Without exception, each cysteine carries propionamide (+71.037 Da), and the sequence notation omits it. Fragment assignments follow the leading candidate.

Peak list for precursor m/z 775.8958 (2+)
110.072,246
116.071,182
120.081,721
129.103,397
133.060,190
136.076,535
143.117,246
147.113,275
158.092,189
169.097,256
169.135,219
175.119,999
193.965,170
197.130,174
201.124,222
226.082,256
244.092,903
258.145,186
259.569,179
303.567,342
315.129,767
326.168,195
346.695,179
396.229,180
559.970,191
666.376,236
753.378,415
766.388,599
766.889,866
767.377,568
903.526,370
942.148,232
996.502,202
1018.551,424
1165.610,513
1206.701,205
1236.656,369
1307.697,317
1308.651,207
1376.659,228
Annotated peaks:
  120.081 Imm-F
  158.092 y1-NH3
  175.119 y1
  201.124 VT internal
  226.082 b2-H2O
  244.092 b2
  315.129 b3
  766.889 parent-H2O^2
  767.377 parent-NH3^2
  903.526 y8
  1018.551 y9
  1165.610 y10
  1236.656 y11
  1307.697 y12
  1376.659 b13
Hits: {"DQAAFDTNIVTVTR": "very likely"}
Modified residues: none
Calculated mass: 1549.7736 Da
Precursor error: +2.2 ppm
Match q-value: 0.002
Stretches of unproven order: D1-Q2, T7-T13

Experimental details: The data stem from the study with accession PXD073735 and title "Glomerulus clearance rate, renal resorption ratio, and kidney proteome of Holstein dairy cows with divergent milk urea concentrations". Source species: Bos taurus. Experimental condition: strain: German Holstein; material: kidney cortex and medulla; medium: total mixed ration, 15% crude protein. Digestion: trypsin. Spectrometer: Q Exactive HF.